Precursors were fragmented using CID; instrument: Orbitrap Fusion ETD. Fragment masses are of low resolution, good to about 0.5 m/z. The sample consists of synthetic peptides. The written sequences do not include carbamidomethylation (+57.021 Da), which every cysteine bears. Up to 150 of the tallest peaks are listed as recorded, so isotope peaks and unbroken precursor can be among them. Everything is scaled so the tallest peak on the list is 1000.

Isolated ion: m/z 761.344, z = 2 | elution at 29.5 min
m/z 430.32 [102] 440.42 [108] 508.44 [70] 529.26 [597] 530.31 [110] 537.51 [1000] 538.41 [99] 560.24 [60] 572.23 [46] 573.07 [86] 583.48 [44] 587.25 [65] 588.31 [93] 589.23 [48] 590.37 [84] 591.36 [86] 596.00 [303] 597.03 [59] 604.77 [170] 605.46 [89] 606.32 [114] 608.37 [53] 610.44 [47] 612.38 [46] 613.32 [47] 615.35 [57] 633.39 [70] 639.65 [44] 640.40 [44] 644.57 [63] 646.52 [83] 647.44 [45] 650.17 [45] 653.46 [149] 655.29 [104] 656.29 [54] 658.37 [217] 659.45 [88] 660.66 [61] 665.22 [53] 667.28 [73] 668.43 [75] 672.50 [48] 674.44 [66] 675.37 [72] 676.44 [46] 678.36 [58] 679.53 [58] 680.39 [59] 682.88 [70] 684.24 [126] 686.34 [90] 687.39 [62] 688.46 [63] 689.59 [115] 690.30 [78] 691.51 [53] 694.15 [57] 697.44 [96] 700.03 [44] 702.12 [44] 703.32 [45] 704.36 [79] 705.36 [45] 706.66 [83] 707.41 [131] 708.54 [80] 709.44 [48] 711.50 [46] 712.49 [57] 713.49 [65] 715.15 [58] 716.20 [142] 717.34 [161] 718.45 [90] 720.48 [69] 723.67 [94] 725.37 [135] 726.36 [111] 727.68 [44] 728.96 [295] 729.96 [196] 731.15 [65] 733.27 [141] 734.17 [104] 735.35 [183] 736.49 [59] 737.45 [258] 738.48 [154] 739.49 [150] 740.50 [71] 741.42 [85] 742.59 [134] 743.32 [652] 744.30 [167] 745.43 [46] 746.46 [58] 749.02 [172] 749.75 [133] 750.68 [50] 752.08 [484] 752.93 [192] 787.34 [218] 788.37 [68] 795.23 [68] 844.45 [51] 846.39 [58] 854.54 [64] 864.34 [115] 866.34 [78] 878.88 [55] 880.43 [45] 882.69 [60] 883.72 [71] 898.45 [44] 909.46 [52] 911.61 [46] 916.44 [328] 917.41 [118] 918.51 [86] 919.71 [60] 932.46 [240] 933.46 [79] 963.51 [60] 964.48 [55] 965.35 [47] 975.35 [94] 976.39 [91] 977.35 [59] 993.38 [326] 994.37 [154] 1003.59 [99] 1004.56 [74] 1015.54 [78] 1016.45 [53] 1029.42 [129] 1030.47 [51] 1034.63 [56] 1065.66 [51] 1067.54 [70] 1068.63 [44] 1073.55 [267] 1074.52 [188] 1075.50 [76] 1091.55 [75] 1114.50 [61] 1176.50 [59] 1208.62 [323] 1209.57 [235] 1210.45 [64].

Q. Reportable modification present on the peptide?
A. None.

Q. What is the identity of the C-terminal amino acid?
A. Arginine, R.

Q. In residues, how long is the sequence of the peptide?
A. Residue count: 12.

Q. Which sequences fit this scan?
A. SEEFLEEEPEQR
Chance of being right: 0.99
Other possibilities: n/a

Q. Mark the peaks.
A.
mz,ion
529.26,y4
530.31,y4 13C
588.31,b5-18
589.23,b5-18 13C
606.32,b5
653.46,y10(2+)
658.37,y5
659.45,y5 13C
717.34,b6-18
718.45,b6-18 13C
735.35,b6
736.49,b6 13C
752.08,p-18(2+)
787.34,y6
788.37,y6 13C
846.39,b7-18
864.34,b7
916.44,y7
917.41,y7 13C
975.35,b8-18
993.38,b8
994.37,b8 13C
1029.42,y8
1030.47,y8 13C

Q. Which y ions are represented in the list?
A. y4, y5, y6, y7, y8 and y10.